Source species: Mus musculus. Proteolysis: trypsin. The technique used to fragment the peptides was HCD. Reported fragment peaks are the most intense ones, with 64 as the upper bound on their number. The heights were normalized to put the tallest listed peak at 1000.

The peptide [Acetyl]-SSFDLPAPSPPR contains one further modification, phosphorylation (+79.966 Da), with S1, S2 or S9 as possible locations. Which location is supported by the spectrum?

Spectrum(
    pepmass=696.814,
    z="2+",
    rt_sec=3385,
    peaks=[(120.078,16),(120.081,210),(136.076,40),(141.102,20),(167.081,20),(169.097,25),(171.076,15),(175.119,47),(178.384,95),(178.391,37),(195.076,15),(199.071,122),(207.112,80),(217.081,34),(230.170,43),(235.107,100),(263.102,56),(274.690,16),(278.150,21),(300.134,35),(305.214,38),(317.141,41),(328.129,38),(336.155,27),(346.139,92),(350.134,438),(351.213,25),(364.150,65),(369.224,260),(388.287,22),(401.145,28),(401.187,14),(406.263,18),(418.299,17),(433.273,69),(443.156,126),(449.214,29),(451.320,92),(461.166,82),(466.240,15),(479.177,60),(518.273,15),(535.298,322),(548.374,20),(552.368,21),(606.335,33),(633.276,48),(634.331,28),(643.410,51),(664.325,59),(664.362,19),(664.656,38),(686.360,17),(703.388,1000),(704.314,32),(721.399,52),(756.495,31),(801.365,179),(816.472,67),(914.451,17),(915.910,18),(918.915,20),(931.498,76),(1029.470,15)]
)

S9 is the site: [Acetyl]-SSFDLPAPS[Phospho]PPR. It is S9, and not S2, that fits b3 at 364.150, b4 at 479.177 and y7 at 801.365. The site that agrees with b3 at 364.150, b4 at 479.177 and y7 at 801.365 is S9 and not S1.

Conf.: high, 99%
Explained peaks: 120.081 -> immonium F, 141.102 -> int PA-CO, 169.097 -> int PA, 175.119 -> y1, 199.071 -> b2-H2O, 207.112 -> int SF-CO, 217.081 -> b2, 235.107 -> int SF, 263.102 -> int FD, 336.155 -> a3, 346.139 -> b3-H2O, 350.134 -> int SFD, 351.213 -> y3-H2O, 364.150 -> b3, 369.224 -> y3, 401.187 -> y7++, 449.214 -> y8-NH3++, 461.166 -> b4-H2O, 479.177 -> b4, 535.298 -> y5-H3PO4, 606.335 -> y6-H3PO4, 633.276 -> y5, 703.388 -> y7-H3PO4, 704.314 -> y6, 801.365 -> y7, 816.472 -> y8-H3PO4, 914.451 -> y8, 931.498 -> y9-H3PO4, 1029.470 -> y9